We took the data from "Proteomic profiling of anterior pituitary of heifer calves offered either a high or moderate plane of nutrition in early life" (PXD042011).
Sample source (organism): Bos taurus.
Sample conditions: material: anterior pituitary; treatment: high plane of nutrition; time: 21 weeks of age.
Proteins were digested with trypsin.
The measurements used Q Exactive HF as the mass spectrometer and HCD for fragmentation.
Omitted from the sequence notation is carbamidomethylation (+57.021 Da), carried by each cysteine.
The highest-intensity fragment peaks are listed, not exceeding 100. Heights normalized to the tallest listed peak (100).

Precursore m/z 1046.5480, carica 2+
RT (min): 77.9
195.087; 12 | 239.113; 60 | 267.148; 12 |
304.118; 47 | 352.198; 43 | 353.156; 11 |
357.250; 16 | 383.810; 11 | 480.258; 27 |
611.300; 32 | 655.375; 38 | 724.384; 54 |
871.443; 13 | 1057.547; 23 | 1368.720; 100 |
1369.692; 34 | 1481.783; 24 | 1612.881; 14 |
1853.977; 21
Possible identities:
#1 THIQMLPTLWSEPSNPLK	99%
Molecular formula: C95H150N24O27S; Calculated mass: 2091.0823 Da; Mass error: -0.4 ppm; Explained intensity: 76%; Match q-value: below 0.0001; Source protein: Immunoglobulin superfamily member 1 (IGSF1, A0AAA9SNC4); Position in protein: 243-260; Taxon: Bos taurus; Measured neutral mass: 2091.081 Da; Stretches of unproven order: T1-H2, P7-L9, S11-E12, P13-N15, P16-K18
Annotation: 239.11 = b2, 352.20 = b3, 357.25 = y3, 480.26 = b4, 611.30 = b5, 655.38 = y6, 724.38 = b6, 871.44 = y8, 1057.55 = y9, 1368.72 = y12, 1481.78 = y13, 1853.98 = y16